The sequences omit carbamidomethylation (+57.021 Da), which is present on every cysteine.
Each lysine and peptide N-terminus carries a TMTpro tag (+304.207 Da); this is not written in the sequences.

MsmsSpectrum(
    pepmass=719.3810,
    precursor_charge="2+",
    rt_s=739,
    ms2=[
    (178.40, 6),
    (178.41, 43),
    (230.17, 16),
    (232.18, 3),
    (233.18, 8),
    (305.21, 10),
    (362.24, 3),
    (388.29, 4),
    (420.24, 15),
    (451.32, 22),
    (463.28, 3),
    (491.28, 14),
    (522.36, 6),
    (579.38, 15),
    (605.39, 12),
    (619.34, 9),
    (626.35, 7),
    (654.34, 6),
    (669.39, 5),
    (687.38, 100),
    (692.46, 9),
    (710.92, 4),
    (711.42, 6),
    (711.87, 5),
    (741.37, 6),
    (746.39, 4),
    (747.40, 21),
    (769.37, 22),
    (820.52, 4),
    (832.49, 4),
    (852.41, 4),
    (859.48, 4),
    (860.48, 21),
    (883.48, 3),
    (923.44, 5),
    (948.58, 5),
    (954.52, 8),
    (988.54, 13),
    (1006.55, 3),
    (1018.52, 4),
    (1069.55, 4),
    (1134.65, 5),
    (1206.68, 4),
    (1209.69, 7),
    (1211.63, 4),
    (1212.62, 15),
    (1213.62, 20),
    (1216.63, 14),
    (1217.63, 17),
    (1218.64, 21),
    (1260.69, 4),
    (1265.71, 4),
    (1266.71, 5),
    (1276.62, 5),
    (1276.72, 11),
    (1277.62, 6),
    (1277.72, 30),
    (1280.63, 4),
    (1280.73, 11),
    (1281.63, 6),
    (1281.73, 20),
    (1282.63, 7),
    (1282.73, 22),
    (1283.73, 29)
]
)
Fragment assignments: 305.21: cleaved tag | 420.24: b1 | 451.32: y1 | 463.28: a2 | 491.28: b2 | 522.36: y2 | 605.39: y3-CH4SO | 626.35: a3 | 654.34: b3 | 669.39: y3 | 687.38: precursor-CH4SO^2 | 741.37: a4 | 769.37: b4 | 852.41: b5-CH4SO | 883.48: y5-CH4SO | 923.44: b6-CH4SO | 954.52: y6-CH4SO | 1018.52: y6
Best hit: DAYDM(ox)AK - 90%
Mods: oxidation on M5 | Calculated mass: 1436.7467 Da | Precursor error: +0.5 ppm | Intensity explained: 34% | Cleavages seen: 6 of 6 | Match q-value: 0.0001 | Organism: Homo sapiens | Measured neutral mass: 1436.747 Da
Apparently also in the isolation window: GEQQIQK (2+, m/z 719.93): 579.38: y2 | 619.34: b3 | 692.46: y3 | 747.40: b4 | 820.52: y4 | 860.48: b5 | 948.58: y5 | 988.54: b6

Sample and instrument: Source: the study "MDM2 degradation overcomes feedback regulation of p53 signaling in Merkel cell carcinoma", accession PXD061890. The sample analysed here came from Homo sapiens. Cleaved with trypsin. Fragmentation by HCD; spectra measured on Orbitrap Fusion Lumos.